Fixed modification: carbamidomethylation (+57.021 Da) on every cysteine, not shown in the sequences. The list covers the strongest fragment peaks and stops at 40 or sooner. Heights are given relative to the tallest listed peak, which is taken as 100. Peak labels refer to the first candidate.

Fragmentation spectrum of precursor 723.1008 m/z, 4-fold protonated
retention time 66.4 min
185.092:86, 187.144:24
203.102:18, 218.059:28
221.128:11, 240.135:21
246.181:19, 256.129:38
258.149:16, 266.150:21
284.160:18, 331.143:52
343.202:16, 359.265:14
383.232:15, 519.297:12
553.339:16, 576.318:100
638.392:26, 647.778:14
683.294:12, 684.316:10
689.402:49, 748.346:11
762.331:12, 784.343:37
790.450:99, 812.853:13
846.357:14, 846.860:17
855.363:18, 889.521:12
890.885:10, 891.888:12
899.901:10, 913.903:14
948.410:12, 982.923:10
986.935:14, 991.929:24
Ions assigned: y2 at 246.181; y3 at 359.265; y4 at 519.297; y5 at 576.318; y6 at 689.402; y7 at 790.450; y8 at 889.521; b2 at 203.102; b2-H2O at 185.092; b3-H2O at 256.129; int(CG) at 218.059; int(PSV-H2O) at 266.150; int(PSV) at 284.160; int(LGC) at 331.143
Proposed peptide: TTAPSVYPLAPVCGDTTGSSVTLGCLVK plus a potassium ion in place of a proton (+37.956 Da), site not determined
Reliability: toss-up, 40%
Runners-up: none
Measured neutral mass: 2888.374 Da

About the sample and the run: Digested with trypsin. Spectra were recorded on Q Exactive using HCD fragmentation.